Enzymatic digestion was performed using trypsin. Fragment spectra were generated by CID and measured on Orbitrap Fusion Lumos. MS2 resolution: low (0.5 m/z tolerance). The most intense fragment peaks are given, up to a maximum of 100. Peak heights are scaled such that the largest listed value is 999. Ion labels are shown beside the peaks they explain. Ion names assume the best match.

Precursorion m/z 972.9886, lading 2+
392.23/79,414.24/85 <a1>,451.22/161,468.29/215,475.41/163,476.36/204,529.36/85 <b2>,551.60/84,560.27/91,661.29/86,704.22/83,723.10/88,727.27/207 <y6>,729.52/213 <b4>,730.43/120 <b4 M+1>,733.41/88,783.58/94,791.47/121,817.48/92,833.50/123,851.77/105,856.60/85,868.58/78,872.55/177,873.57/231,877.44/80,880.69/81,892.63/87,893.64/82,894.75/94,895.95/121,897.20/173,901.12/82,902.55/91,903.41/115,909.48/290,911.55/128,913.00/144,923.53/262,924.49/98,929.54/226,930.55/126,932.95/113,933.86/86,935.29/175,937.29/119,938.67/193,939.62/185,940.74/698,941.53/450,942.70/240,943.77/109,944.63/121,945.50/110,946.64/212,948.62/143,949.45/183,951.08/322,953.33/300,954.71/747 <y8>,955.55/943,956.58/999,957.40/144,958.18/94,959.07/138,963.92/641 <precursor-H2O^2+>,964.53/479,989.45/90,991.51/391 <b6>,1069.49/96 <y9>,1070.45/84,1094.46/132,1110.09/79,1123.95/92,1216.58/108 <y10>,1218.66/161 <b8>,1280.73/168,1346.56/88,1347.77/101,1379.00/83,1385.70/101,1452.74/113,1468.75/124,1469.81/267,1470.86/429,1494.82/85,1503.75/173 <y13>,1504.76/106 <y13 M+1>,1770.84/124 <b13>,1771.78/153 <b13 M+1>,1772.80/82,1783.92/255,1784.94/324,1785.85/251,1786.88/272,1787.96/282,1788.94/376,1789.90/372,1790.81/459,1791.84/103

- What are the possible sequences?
  [TMTpro]-HSTVFDNLPNPEDR, 99%